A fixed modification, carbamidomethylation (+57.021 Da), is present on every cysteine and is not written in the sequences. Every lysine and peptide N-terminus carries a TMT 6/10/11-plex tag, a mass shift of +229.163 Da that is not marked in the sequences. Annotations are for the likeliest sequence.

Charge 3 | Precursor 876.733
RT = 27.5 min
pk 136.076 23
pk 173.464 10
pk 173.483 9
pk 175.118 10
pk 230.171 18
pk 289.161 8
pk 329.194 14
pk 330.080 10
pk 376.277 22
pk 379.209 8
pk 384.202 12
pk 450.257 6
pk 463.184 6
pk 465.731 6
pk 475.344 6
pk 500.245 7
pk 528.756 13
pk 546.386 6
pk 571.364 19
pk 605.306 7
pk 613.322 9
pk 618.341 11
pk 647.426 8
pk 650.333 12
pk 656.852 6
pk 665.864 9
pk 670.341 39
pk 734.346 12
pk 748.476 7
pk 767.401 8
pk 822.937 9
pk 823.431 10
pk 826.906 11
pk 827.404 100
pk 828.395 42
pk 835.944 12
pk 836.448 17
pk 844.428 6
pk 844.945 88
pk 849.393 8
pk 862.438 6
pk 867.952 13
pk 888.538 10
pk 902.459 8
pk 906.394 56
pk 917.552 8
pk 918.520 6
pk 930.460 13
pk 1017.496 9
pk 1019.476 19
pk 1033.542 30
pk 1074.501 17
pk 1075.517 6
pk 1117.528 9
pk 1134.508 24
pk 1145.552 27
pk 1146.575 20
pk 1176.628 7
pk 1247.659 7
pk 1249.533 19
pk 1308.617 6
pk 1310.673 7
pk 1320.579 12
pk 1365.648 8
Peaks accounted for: immonium Y 136.076, y1+ 175.118, tag ion 230.171, y3+ 329.194, b2+ 450.257, internal-EFEG 463.184, y5+ 605.306, b3+ 613.322, b4+ 670.341, y6+ 734.346, b5+ 767.401, a6+ 902.459, y8+ 906.394, b6+ 930.460, b7+ 1017.496, y9+ 1019.476, b8+ 1074.501, y10+ 1134.508, b9+ 1145.552, y11+ 1249.533, b10+ 1308.617, y12+ 1320.579
Rank 1: GYYGPYSGAYADN(deam)LGDEFEGPR (confidence 99%)
Mods: deamidation on N13
Formula: C116[13C]4H163N26[15N]O40
Calculated mass: 2627.1655 Da

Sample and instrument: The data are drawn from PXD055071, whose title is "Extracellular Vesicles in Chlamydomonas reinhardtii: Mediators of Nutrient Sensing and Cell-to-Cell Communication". Sample organism: Chlamydomonas reinhardtii. Conditions of this sample: material: extracellular vesicles from culture medium. Digestion was done with trypsin. The peptide ions were fragmented by HCD; the mass spectrometer was Orbitrap Fusion.